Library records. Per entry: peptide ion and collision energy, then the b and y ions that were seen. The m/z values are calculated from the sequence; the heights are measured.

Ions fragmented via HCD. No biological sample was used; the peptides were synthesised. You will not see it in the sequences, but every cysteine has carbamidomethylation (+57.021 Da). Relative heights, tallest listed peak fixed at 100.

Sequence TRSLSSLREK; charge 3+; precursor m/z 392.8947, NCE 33
MZ:147.113; relInt:68.0; ann:y1
MZ:258.156; relInt:25.0; ann:b2
MZ:345.188; relInt:100.0; ann:b3
MZ:360.206; relInt:9.0; ann:y6++
MZ:432.257; relInt:25.0; ann:y3
MZ:451.264; relInt:13.0; ann:b8++
MZ:458.272; relInt:47.0; ann:b4
MZ:460.264; relInt:11.0; ann:y8++
MZ:515.786; relInt:9.0; ann:b9++
MZ:545.341; relInt:33.0; ann:y4
MZ:632.373; relInt:66.0; ann:y5
MZ:719.405; relInt:50.0; ann:y6

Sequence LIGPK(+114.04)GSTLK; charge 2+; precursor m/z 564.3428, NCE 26
MZ:147.113; relInt:2.0; ann:y1
MZ:227.175; relInt:16.0; ann:b2
MZ:284.197; relInt:3.0; ann:b3
MZ:422.748; relInt:14.0; ann:y7++
MZ:451.259; relInt:100.0; ann:y8++
MZ:505.298; relInt:5.0; ann:y5
MZ:507.801; relInt:17.0; ann:y9++
MZ:623.388; relInt:1.0; ann:b5
MZ:747.436; relInt:1.0; ann:y6
MZ:844.489; relInt:7.0; ann:y7
MZ:901.510; relInt:64.0; ann:y8
MZ:981.573; relInt:1.0; ann:b9
MZ:1014.594; relInt:1.0; ann:y9

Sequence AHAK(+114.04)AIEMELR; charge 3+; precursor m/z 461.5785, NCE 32
MZ:175.119; relInt:18.0; ann:y1
MZ:209.103; relInt:49.0; ann:b2
MZ:261.643; relInt:3.0; ann:b4++
MZ:274.647; relInt:3.0; ann:y4++
MZ:280.140; relInt:20.0; ann:b3
MZ:288.203; relInt:44.0; ann:y2
MZ:297.161; relInt:10.0; ann:b5++
MZ:353.703; relInt:3.0; ann:b6++
MZ:395.710; relInt:3.0; ann:y6++
MZ:417.246; relInt:32.0; ann:y3
MZ:522.278; relInt:10.0; ann:b4
MZ:548.286; relInt:79.0; ann:y4
MZ:593.315; relInt:20.0; ann:b5
MZ:677.329; relInt:100.0; ann:y5
MZ:706.399; relInt:6.0; ann:b6
MZ:790.413; relInt:19.0; ann:y6
MZ:835.442; relInt:4.0; ann:b7
MZ:861.450; relInt:16.0; ann:y7

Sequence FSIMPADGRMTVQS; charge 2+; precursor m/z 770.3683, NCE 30
MZ:234.108; relInt:6.0; ann:y2
MZ:235.108; relInt:14.0; ann:b2
MZ:348.192; relInt:21.0; ann:b3
MZ:479.232; relInt:5.0; ann:b4
MZ:531.256; relInt:18.0; ann:y10++
MZ:596.776; relInt:5.0; ann:y11++
MZ:778.388; relInt:15.0; ann:y7
MZ:893.415; relInt:5.0; ann:y8
MZ:964.452; relInt:6.0; ann:y9
MZ:1061.504; relInt:100.0; ann:y10
MZ:1192.545; relInt:15.0; ann:y11
MZ:1207.560; relInt:1.0; ann:b11
MZ:1305.629; relInt:2.0; ann:y12
MZ:1306.628; relInt:4.0; ann:b12

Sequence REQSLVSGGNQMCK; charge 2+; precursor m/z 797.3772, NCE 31
MZ:147.113; relInt:40.0; ann:y1
MZ:307.143; relInt:100.0; ann:y2
MZ:438.184; relInt:40.0; ann:y3
MZ:578.789; relInt:40.0; ann:b11++
MZ:614.326; relInt:20.0; ann:b5
MZ:713.394; relInt:100.0; ann:b6
MZ:800.426; relInt:40.0; ann:b7
MZ:881.360; relInt:40.0; ann:y8
MZ:1028.512; relInt:20.0; ann:b10
MZ:1156.571; relInt:40.0; ann:b11
MZ:1287.611; relInt:60.0; ann:b12

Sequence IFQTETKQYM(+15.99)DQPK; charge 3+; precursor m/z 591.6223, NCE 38
MZ:147.113; relInt:19.0; ann:y1
MZ:244.166; relInt:100.0; ann:y2
MZ:261.160; relInt:14.0; ann:b2
MZ:372.224; relInt:11.0; ann:y3
MZ:389.218; relInt:2.0; ann:b3
MZ:487.251; relInt:12.0; ann:y4
MZ:527.255; relInt:6.0; ann:y8++
MZ:570.290; relInt:19.0; ann:b9++
MZ:577.779; relInt:8.0; ann:y9++
MZ:634.286; relInt:11.0; ann:y5
MZ:642.300; relInt:2.0; ann:y10++
MZ:692.824; relInt:10.0; ann:y11++
MZ:756.854; relInt:4.0; ann:y12++
MZ:797.350; relInt:20.0; ann:y6
MZ:830.388; relInt:8.0; ann:y13++
MZ:925.408; relInt:17.0; ann:y7
MZ:1053.503; relInt:7.0; ann:y8
MZ:1154.551; relInt:5.0; ann:y9
MZ:1283.594; relInt:1.0; ann:y10

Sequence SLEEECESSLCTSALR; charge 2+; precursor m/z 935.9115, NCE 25
MZ:175.119; relInt:22.0; ann:y1
MZ:201.123; relInt:36.0; ann:b2
MZ:288.203; relInt:17.0; ann:y2
MZ:330.166; relInt:30.0; ann:b3
MZ:359.240; relInt:21.0; ann:y3
MZ:446.272; relInt:31.0; ann:y4
MZ:459.209; relInt:24.0; ann:b4
MZ:547.320; relInt:39.0; ann:y5
MZ:588.251; relInt:27.0; ann:b5
MZ:642.290; relInt:5.0; ann:y11++
MZ:706.811; relInt:5.0; ann:y12++
MZ:707.350; relInt:87.0; ann:y6
MZ:748.282; relInt:15.0; ann:b6
MZ:771.332; relInt:12.0; ann:y13++
MZ:820.435; relInt:44.0; ann:y7
MZ:835.853; relInt:25.0; ann:y14++
MZ:877.324; relInt:18.0; ann:b7
MZ:892.396; relInt:1.0; ann:y15++
MZ:907.467; relInt:67.0; ann:y8
MZ:964.356; relInt:12.0; ann:b8
MZ:994.499; relInt:100.0; ann:y9
MZ:1051.388; relInt:7.0; ann:b9
MZ:1123.541; relInt:58.0; ann:y10
MZ:1164.473; relInt:5.0; ann:b10
MZ:1283.572; relInt:89.0; ann:y11
MZ:1324.503; relInt:5.0; ann:b11
MZ:1412.615; relInt:45.0; ann:y12
MZ:1425.551; relInt:2.0; ann:b12
MZ:1541.657; relInt:29.0; ann:y13
MZ:1670.700; relInt:9.0; ann:y14
MZ:1696.704; relInt:3.0; ann:b15

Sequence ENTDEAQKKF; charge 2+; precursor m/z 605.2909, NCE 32
MZ:166.086; relInt:48.1; ann:y1
MZ:244.093; relInt:69.6; ann:b2
MZ:294.181; relInt:81.0; ann:y2
MZ:422.276; relInt:59.5; ann:y3
MZ:483.748; relInt:50.6; ann:y8++
MZ:522.751; relInt:54.4; ann:b9++
MZ:540.770; relInt:50.6; ann:y9++
MZ:621.372; relInt:72.2; ann:y5
MZ:750.414; relInt:77.2; ann:y6
MZ:865.441; relInt:92.4; ann:y7
MZ:966.489; relInt:100.0; ann:y8